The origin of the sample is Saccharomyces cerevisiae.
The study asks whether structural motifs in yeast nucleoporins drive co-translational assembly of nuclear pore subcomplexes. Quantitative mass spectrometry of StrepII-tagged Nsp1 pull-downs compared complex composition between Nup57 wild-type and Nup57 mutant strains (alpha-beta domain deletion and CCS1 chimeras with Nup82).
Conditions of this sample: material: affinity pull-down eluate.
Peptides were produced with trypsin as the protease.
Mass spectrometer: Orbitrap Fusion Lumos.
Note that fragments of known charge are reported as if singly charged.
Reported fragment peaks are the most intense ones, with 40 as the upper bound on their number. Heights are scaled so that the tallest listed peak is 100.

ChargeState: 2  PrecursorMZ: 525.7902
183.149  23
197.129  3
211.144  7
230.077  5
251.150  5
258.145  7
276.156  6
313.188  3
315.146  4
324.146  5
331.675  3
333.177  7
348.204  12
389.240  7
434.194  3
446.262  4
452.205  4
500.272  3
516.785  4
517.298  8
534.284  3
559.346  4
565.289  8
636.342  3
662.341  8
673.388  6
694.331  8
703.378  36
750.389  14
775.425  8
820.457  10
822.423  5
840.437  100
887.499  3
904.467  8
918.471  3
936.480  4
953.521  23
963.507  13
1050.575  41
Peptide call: PLHWQLEK
Chance of being right: 0.99
Next best: -
PTMs: none; Elemental formula: C50H75N13O12; Mass error: +0.0 ppm; Bond coverage: 7 of 7; Source protein: Urea amidolyase (DUR1,2, P32528); Observed mass: 1049.566 Da; Cleavage: one end was not made by the enzyme
Peak identities:
- 276.156: y2
- 389.240: y3
- 517.298: y4
- 703.378: y5
- 840.437: y6
- 953.521: y7
- 211.144: b2
- 348.204: b3
- 534.284: b4
- 662.341: b5
- 331.675: b5²⁺
- 775.425: b6
- 904.467: b7
- 258.145: y2-H2O
- 500.272: y4-NH3
- 822.423: y6-H2O
- 183.149: a2
- 516.785: precursor-H2O²⁺
- 1050.575: precursor
- 251.150: int. LH
- 315.146: int. WQ
- 324.146: int. HW
- 452.205: int. HWQ
- 565.289: int. LHWQ